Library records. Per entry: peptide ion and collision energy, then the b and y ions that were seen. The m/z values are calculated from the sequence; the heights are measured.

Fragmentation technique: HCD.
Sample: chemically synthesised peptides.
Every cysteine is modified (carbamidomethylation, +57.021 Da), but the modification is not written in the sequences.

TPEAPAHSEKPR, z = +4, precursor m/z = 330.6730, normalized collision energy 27
(136.589, 11.3) [y2^2]
(175.119, 31.6) [y1]
(199.108, 30.2) [b2]
(272.172, 76.3) [y2]
(307.835, 44.0) [y8^3]
(308.674, 27.2) [y5^2]
(377.204, 74.3) [y6^2]
(400.267, 23.8) [y3]
(406.879, 42.6) [y11^3]
(412.722, 43.8) [y7^2]
(461.249, 100.0) [y8^2]
(496.767, 58.0) [y9^2]
(529.309, 21.5) [y4]
(561.289, 20.0) [y10^2]
(616.341, 50.6) [y5]
(753.400, 21.9) [y6]

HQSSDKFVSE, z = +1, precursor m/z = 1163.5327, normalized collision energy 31
(266.125, 51.0) [b2]
(353.157, 12.1) [b3]
(440.189, 9.6) [b4]
(555.216, 51.5) [b5]
(609.324, 22.4) [y5]
(683.311, 52.3) [b6]
(830.379, 32.0) [b7]
(898.415, 30.3) [y8]
(929.448, 100.0) [b8]
(1016.480, 16.9) [b9]

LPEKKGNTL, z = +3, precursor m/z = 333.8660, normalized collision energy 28
(132.102, 30.5) [y1]
(233.150, 14.7) [y2]
(347.193, 2.5) [y3]
(404.214, 2.6) [y4]
(434.748, 18.9) [b8^2]
(443.753, 100.0) [y8^2]
(532.309, 8.4) [y5]
(660.404, 26.1) [y6]
(789.446, 27.9) [y7]

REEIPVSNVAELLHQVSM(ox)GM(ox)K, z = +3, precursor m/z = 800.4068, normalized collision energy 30
(147.113, 32.7) [y1]
(294.148, 10.8) [y2]
(313.169, 15.4) [b5^2]
(351.170, 19.4) [y3]
(362.703, 19.9) [b6^2]
(415.194, 19.6) [b3]
(463.241, 24.1) [b8^2]
(475.215, 75.0) [y8^2]
(498.205, 6.0) [y4]
(512.775, 100.0) [b9^2]
(528.278, 74.6) [b4]
(531.757, 20.3) [y9^2]
(548.293, 76.0) [b10^2]
(585.237, 34.0) [y5]
(588.299, 19.2) [y10^2]
(612.815, 93.3) [b11^2]
(652.820, 8.5) [y11^2]
(669.357, 31.4) [b12^2]
(684.305, 30.1) [y6]
(688.339, 17.6) [y12^2]
(724.399, 41.9) [b6]
(725.899, 6.6) [b13^2]
(794.428, 92.9) [b14^2]
(811.431, 31.2) [b7]
(812.364, 37.0) [y7]
(858.457, 79.4) [b15^2]
(907.992, 61.6) [b16^2]
(925.474, 87.1) [b8]
(936.471, 13.7) [y17^2]
(949.423, 85.4) [y8]
(951.508, 21.9) [b17^2]
(993.013, 9.8) [y18^2]
(1024.542, 29.0) [b9]
(1025.025, 15.1) [b18^2]
(1053.536, 25.2) [b19^2]
(1062.507, 33.5) [y9]
(1095.579, 26.9) [b10]
(1127.054, 12.4) [b20^2]
(1175.591, 15.1) [y10]
(1224.622, 65.4) [b11]
(1304.634, 10.8) [y11]
(1337.706, 38.0) [b12]
(1375.671, 16.0) [y12]
(1450.790, 60.2) [b13]

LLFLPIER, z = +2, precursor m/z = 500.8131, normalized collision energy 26
(175.119, 3.4) [y1]
(227.175, 53.0) [b2]
(257.653, 9.0) [y4^2]
(314.195, 1.4) [y5^2]
(374.244, 31.2) [b3]
(387.729, 3.5) [y6^2]
(444.271, 2.4) [y7^2]
(487.328, 3.6) [b4]
(514.298, 79.7) [y4]
(627.382, 25.9) [y5]
(774.451, 100.0) [y6]
(887.535, 7.4) [y7]

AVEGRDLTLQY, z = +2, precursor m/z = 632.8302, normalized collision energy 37
(171.113, 47.8) [b2]
(182.081, 54.9) [y1]
(300.155, 3.5) [b3]
(310.140, 13.6) [y2]
(421.722, 1.4) [b8^2]
(423.224, 1.9) [y3]
(513.278, 10.1) [b5]
(628.305, 40.2) [b6]
(741.389, 25.4) [b7]
(842.437, 100.0) [b8]
(955.521, 58.1) [b9]
(965.505, 11.8) [y8]
(1083.579, 18.4) [b10]
(1094.548, 26.7) [y9]

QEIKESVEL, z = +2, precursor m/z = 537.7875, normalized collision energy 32
(132.102, 100.0) [y1]
(258.108, 26.0) [b2]
(261.145, 19.6) [y2]
(371.193, 12.9) [b3]
(472.240, 19.6) [b8^2]
(499.287, 3.1) [b4]
(628.330, 5.0) [b5]
(704.383, 21.6) [y6]
(715.362, 11.2) [b6]
(814.430, 8.4) [b7]
(817.467, 24.6) [y7]
(943.473, 12.1) [b8]
(946.509, 6.5) [y8]

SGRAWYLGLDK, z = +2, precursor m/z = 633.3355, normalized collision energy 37
(145.061, 3.5) [b2]
(147.113, 57.2) [y1]
(262.140, 86.5) [y2]
(273.168, 2.4) [y5^2]
(279.643, 1.0) [b5^2]
(301.162, 17.3) [b3]
(361.174, 3.0) [b6^2]
(372.199, 8.8) [b4]
(375.224, 12.8) [y3]
(417.716, 0.8) [b7^2]
(432.245, 37.2) [y4]
(446.227, 2.2) [b8^2]
(545.329, 12.5) [y5]
(558.278, 22.0) [b5]
(560.283, 0.9) [b10^2]
(589.819, 0.8) [y10^2]
(708.393, 8.0) [y6]
(721.342, 57.9) [b6]
(834.426, 25.2) [b7]
(891.447, 100.0) [b8]
(894.472, 3.7) [y7]
(965.509, 4.2) [y8]
(1004.531, 16.7) [b9]
(1119.558, 39.3) [b10]

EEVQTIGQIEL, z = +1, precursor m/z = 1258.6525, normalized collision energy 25
(259.092, 4.9) [b2]
(261.145, 1.3) [y2]
(358.161, 7.3) [b3]
(374.229, 4.0) [y3]
(486.219, 13.9) [b4]
(502.287, 7.3) [y4]
(559.309, 9.8) [y5]
(587.267, 45.2) [b5]
(672.393, 35.8) [y6]
(700.351, 60.4) [b6]
(757.373, 20.8) [b7]
(773.440, 28.4) [y7]
(885.431, 69.7) [b8]
(901.499, 15.6) [y8]
(998.515, 100.0) [b9]
(1000.567, 6.5) [y9]
(1127.558, 27.1) [b10]